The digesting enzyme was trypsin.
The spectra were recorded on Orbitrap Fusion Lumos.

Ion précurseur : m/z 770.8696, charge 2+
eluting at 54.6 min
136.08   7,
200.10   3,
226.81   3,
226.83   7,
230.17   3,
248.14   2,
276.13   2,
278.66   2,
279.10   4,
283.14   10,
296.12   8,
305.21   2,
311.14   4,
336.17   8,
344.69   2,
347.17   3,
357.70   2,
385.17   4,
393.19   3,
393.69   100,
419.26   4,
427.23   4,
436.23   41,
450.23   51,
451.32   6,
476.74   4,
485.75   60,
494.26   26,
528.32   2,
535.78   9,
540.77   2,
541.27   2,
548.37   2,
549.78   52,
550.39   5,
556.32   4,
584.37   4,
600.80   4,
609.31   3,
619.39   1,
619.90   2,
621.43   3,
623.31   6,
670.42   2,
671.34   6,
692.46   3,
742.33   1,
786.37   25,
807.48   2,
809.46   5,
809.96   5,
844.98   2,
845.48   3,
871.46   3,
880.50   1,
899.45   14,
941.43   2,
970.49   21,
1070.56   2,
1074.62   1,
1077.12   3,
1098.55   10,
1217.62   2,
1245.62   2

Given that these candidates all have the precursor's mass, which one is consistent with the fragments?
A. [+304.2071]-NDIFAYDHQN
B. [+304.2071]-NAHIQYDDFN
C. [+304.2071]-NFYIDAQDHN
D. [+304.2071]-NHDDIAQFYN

Answer: D
Looking at matched b and y ions, we get 1 for A, 1 for B, 1 for C and 13 for D.

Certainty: high
Annotated peaks: 485.75 b6++; 549.78 b7++; 450.23 b5++; 786.37 b4; 970.49 b6; 899.45 b5; 283.14 int. FY-CO; 1098.55 b7; 296.12 y2; 136.08 Y immonium; 671.34 b3; 623.31 b8++; 419.26 b1; 311.14 int. FY; 279.10 y2-NH3; 556.32 b2; 476.74 b6-H2O++; 871.46 a5; 200.10 int. AQ; 347.17 int. AQF; 248.14 int. QF-CO; 528.32 a2; 1245.62 b8; 276.13 int. QF; 1070.56 a7; 305.21 whole tag; 540.77 b7-H2O++; 541.27 b7-NH3++; 1217.62 a8